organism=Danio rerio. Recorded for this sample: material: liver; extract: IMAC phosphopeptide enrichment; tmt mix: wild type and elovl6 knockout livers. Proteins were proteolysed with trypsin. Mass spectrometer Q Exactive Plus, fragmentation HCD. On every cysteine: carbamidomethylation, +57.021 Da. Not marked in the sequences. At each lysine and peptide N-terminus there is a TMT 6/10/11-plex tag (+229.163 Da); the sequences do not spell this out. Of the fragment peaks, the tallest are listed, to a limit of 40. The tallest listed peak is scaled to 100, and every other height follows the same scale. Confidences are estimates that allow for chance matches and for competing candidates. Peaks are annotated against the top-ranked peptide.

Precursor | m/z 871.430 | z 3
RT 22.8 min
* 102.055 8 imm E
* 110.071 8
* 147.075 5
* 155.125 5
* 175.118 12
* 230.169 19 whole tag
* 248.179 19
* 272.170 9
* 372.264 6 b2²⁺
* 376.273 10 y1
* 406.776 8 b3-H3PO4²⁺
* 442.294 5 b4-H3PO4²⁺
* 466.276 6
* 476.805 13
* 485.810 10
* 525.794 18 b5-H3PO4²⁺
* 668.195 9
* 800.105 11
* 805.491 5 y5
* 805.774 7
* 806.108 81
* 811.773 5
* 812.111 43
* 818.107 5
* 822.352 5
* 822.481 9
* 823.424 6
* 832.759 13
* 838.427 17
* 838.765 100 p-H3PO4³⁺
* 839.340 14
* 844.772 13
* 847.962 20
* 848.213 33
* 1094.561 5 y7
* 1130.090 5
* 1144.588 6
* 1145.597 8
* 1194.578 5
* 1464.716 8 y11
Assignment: KRS[Phospho]AS[Phospho]PSGECESTQLK [0.85]
Mods: phosphorylation on S3 and phosphorylation on S5 | Elemental formula: C94[13C]12H183N26[15N]3O40P2S | Calculated monoisotopic mass: 2611.2687 Da | Intensity explained: 32% | Protein match: Testis-specific protein Y-linked (tspy, Q6PFI8) | Position in protein: 17-32 | Species: Danio rerio | Measured neutral mass: 2611.268 Da | Order not shown by the fragments: K1-R2, S3-S5, P6-E9, C10-E11, S12-L15